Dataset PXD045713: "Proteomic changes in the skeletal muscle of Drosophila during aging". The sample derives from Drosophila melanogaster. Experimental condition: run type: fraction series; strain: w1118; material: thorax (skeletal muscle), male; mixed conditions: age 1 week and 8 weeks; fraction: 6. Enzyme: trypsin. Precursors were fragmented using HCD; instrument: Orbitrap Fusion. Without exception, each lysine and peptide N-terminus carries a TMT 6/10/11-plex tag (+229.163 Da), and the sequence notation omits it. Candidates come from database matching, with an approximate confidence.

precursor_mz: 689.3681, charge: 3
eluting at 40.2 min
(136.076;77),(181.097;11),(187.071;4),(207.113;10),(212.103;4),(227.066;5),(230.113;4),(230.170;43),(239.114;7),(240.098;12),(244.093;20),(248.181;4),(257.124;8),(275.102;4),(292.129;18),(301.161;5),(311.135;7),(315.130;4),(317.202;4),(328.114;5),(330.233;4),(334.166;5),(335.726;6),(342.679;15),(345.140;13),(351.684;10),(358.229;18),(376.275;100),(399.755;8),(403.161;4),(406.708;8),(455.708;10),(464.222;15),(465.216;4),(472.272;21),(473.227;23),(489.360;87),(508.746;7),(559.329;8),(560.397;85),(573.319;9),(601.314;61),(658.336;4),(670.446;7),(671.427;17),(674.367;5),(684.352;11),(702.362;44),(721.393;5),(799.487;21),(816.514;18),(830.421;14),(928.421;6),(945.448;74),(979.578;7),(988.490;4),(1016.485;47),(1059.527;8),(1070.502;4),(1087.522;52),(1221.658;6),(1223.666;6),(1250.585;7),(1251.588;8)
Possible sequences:
1) QNETQDAAYQQALK, probability 0.99
Mods: only the fixed ones
Elemental formula: C83[13C]8H146N22[15N]2O30
Share of listed intensity explained: 81%
Bonds covered: 12 of 13
Organism: Drosophila melanogaster
Neutral mass: 2065.082 Da
Explained peaks:
  376.275 y(1)
  489.360 y(2)
  560.397 y(3)
  136.076 imm Y
  945.448 b(6)
  601.314 b(3)
  1087.522 b(8)
  1016.485 b(7)
  702.362 b(4)
  230.170 cleaved tag
  472.272 b(2)
  799.487 y(5)-17
  244.093 internal NE
  816.514 y(5)
  358.229 b(1)
  292.129 internal YQ
  671.427 y(4)-17
  830.421 b(5)
  345.140 internal NET
  684.352 b(4)-18
  573.319 a(3)
  1251.588 b(9) isotope
  1059.527 a(8)
  257.124 internal QQ
  979.578 y(6)
  670.446 y(4)-18
  1250.585 b(9)
  928.421 b(6)-17
  674.367 a(4)
  187.071 internal DA
  330.233 a(1)
  212.103 internal TQ-18
  230.113 internal TQ
  988.490 a(7)
  315.130 internal QDA
  1070.502 b(8)-17